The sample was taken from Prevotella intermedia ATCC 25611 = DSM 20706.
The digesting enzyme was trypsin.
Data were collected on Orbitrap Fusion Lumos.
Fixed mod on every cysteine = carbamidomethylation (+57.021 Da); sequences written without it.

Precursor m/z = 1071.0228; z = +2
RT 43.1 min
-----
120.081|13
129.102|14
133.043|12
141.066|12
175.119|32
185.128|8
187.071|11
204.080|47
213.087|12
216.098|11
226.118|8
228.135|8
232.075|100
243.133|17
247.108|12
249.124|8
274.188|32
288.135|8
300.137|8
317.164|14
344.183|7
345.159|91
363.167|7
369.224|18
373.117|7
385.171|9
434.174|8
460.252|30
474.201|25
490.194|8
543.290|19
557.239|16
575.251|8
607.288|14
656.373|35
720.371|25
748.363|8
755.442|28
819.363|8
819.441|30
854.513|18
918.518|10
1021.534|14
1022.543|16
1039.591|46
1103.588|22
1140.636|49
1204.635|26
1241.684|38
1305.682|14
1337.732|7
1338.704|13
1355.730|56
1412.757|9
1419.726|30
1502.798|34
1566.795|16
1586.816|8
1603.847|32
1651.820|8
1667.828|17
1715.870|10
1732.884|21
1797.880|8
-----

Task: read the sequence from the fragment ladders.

Since the precursor at m/z 1071.0228 has charge 2+, its neutral mass is 2140.031 Da.

The y ions, taken from the C-terminus, build up from water plus a proton (19.018):
y1 175.119: +156.101 = R
y2 274.188: +99.069 = V
y? 460.252: +186.064 = a gap (could be W, or A + D, or E + G, in either order)
y? 607.288: +147.036 = M(+15.99)
y? 720.371: +113.083 = L/I
y? 819.441: +99.070 = V
y? 1103.588: +284.147 = a gap (could be F + H, or Q + R, in either order)
y? 1204.635: +101.047 = T
y? 1305.682: +101.047 = T
y? 1419.726: +114.044 = N
y? 1566.795: +147.069 = F
y? 1667.828: +101.033 = T
The whole peptide (MH+) lies 473.21 above the last y ion, matching an unresolved gap

b series, reading in from the N-terminus, initial value a proton (1.007):
b2 232.075: +231.068 = a gap (could be A + C(+57.02), in either order)
b3 345.159: +113.084 = L/I
b4 474.201: +129.042 = E
b5 575.251: +101.050 = T

Putting the steps together: [gap 231.068]LETFNTT[gap 284.147]VLM[Oxidation][gap 186.064]VR. This is not a full sequence. Each L may be isoleucine.

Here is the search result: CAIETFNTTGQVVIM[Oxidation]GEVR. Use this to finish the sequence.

231.068 Da is C[Carbamidomethyl]A, whose residues add up to 231.068.
284.147 Da is GQV, whose residues add up to 284.148.
186.064 Da is GE, whose residues add up to 186.064.
Its calculated mass is 2140.029 Da, and the precursor gives 2140.031.

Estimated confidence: very strong
Matched peaks:
immonium F 120.081
a1+ 133.043
y1+ 175.119
AI internal 185.128
GE internal 187.071
a2+ 204.080
NT internal 216.098
QV internal 228.135
b2+ 232.075
IE internal 243.133
TF internal 249.124
y2+ 274.188
a3+ 317.164
IET internal 344.183
b3+ 345.159
TFN internal 363.167
y4+ 460.252
b4+ 474.201
y10-H2O++ 543.290
b5-H2O+ 557.239
b5+ 575.251
y5+ 607.288
y6-CH4SO+ 656.373
y6+ 720.371
y7-CH4SO+ 755.442
y7+ 819.441
y8-CH4SO+ 854.513
y10-CH4SO+ 1039.591
y10+ 1103.588
y11-CH4SO+ 1140.636
y11+ 1204.635
y12-CH4SO+ 1241.684
y12+ 1305.682
y13-CH4SO+ 1355.730
y13+ 1419.726
y14-CH4SO+ 1502.798
y14+ 1566.795
y15-CH4SO+ 1603.847
y15+ 1667.828
y16-CH4SO+ 1732.884